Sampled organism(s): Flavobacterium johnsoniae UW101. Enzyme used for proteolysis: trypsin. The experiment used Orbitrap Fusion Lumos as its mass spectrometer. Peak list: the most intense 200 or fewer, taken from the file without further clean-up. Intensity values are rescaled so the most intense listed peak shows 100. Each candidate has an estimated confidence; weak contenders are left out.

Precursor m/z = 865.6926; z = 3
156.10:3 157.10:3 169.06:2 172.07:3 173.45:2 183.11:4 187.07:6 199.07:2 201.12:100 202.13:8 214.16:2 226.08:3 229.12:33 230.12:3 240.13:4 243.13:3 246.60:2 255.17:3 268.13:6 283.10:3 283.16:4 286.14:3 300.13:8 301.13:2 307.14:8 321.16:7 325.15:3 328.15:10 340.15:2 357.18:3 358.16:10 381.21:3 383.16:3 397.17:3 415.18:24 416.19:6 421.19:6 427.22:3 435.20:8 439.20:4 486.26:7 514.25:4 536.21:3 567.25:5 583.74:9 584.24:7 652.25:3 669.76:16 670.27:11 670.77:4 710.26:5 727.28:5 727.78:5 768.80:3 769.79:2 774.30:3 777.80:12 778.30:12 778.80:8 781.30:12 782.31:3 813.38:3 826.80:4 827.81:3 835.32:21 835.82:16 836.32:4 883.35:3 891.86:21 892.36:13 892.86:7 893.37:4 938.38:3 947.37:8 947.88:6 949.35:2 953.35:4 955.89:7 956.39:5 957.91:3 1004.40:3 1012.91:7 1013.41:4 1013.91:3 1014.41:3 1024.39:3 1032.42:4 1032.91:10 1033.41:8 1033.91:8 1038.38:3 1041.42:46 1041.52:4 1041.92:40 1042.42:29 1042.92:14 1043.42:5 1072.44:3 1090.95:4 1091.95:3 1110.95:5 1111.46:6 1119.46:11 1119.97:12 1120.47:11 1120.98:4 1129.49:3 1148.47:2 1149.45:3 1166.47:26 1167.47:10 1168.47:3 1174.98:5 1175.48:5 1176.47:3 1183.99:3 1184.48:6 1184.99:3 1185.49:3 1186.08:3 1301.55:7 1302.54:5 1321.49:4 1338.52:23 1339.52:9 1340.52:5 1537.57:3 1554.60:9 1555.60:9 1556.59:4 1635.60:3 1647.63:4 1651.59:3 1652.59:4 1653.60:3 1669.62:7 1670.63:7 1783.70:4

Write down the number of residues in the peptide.
Its length is 24 residues.

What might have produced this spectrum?
DIEGVGNQLDTDGDGRGDAC(pam)DNC(cam)K, probability 0.90

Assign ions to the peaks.
307.14: y2 | 421.19: y3 | 536.21: y4 | 710.26: y5 | 781.30: y6 | 953.35: y8 | 1166.47: y10 | 583.74: y10 2+ | 1338.52: y12 | 669.76: y12 2+ | 727.28: y13 2+ | 1554.60: y14 | 777.80: y14 2+ | 1669.62: y15 | 835.32: y15 2+ | 891.86: y16 2+ | 955.89: y17 2+ | 1012.91: y18 2+ | 1041.42: y19 2+ | 1090.95: y20 2+ | 1119.46: y21 2+ | 1183.99: y22 2+ | 229.12: b2 | 358.16: b3 | 415.18: b4 | 514.25: b5 | 813.38: b8 | 1149.45: y10-NH3 | 1321.49: y12-NH3 | 1537.57: y14-NH3 | 768.80: y14-H2O 2+ | 1652.59: y15-NH3 | 826.80: y15-NH3 2+ | 883.35: y16-NH3 2+ | 947.37: y17-NH3 2+ | 1004.40: y18-NH3 2+ | 1032.42: y19-H2O 2+ | 1032.91: y19-NH3 2+ | 1110.95: y21-NH3 2+ | 1174.98: y22-H2O 2+ | 340.15: b3-H2O | 397.17: b4-H2O | 201.12: a2 | 486.26: a5 | 157.10: GV internal | 169.06: EG-H2O internal | 172.07: GN internal | 187.07: EG internal | 243.13: IE internal | 268.13: EGV-H2O internal | 286.14: EGV internal | 300.13: GNQ internal | 357.18: QLD internal | 202.13: a2 M+1 | 230.12: b2 M+1 | 301.13: GNQ internal M+1 | 416.19: b4 M+1 | 584.24: y10 2+ M+1 | 670.27: y12 2+ M+1 | 670.77: y12 2+ M+2 | 727.78: y13 2+ M+1 | 778.30: y14 2+ M+1 | 778.80: y14 2+ M+2 | 782.31: y6 M+1 | 835.82: y15 2+ M+1 | 836.32: y15 2+ M+2 | 892.36: y16 2+ M+1 | 892.86: y16 2+ M+2 | 893.37: y16 2+ M+3 | 947.88: y17-NH3 2+ M+1 | 956.39: y17 2+ M+1 | 1013.41: y18 2+ M+1 | 1013.91: y18 2+ M+2 | 1014.41: y18 2+ M+3 | 1033.41: y19-NH3 2+ M+1 | 1033.91: y19-NH3 2+ M+2 | 1041.92: y19 2+ M+1 | 1042.42: y19 2+ M+2 | 1042.92: y19 2+ M+3 | 1111.46: y21-NH3 2+ M+1 | 1119.97: y21 2+ M+1 | 1120.47: y21 2+ M+2 | 1167.47: y10 M+1 | 1168.47: y10 M+2 | 1175.48: y22-H2O 2+ M+1 | 1339.52: y12 M+1 | 1340.52: y12 M+2 | 1555.60: y14 M+1 | 1556.59: y14 M+2 | 1653.60: y15-NH3 M+1 | 1670.63: y15 M+1

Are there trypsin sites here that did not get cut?
1, C-terminal to R16.